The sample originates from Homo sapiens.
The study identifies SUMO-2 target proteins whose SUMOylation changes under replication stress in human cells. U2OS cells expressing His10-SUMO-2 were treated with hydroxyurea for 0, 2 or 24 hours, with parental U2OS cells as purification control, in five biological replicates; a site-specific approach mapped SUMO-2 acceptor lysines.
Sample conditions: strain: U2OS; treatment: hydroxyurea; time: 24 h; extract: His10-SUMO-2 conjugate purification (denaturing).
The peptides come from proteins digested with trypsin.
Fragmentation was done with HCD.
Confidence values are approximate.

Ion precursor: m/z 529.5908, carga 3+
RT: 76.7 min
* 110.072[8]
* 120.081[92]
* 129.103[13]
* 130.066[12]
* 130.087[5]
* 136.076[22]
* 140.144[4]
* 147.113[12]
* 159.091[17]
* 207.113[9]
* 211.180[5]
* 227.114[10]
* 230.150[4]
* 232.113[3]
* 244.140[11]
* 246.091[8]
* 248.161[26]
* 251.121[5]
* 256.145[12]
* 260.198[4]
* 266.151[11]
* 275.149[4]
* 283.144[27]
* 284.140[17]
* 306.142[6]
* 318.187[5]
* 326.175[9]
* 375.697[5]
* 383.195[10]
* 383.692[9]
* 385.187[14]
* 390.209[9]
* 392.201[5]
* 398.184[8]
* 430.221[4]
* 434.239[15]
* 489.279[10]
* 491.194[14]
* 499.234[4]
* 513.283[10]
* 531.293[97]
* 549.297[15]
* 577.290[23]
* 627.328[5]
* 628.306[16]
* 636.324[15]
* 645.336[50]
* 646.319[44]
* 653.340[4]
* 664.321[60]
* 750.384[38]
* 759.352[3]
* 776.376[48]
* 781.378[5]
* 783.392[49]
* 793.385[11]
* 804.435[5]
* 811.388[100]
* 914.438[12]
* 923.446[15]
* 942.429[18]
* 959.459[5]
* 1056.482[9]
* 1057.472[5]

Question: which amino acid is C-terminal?
Lysine, K.

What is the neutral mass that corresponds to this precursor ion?
M = (m/z − 1.00728) × 3 = 1585.751 Da.

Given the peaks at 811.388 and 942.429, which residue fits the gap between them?
Difference 131.041, in line with methionine (M) (residue mass 131.040).

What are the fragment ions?
147.113 y1, 248.161 y2, 434.239 y3, 531.293 y4, 266.151 y4^2, 645.336 y5, 776.376 y6, 923.446 y7, 244.140 b2, 430.221 b3, 577.290 b4, 664.321 b5, 811.388 b6, 942.429 b7, 1056.482 b8, 129.103 y1-H2O, 130.087 y1-NH3, 230.150 y2-H2O, 513.283 y4-H2O, 627.328 y5-H2O, 628.306 y5-NH3, 759.352 y6-NH3, 227.114 b2-NH3, 793.385 b6-H2O, 549.297 a4, 636.324 a5, 783.392 a6, 914.438 a7, 246.091 internal MN, 256.145 internal PW-CO, 284.140 internal PW, 385.187 internal PWT, 398.184 internal NPW, 499.234 internal NPWT, 120.081 immonium F, 159.091 immonium W

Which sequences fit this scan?
SRWFSFMNPWTK
Probability correct: 99%

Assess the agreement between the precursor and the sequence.
The m/z calculates to 529.5906, so the error is +0.4 ppm.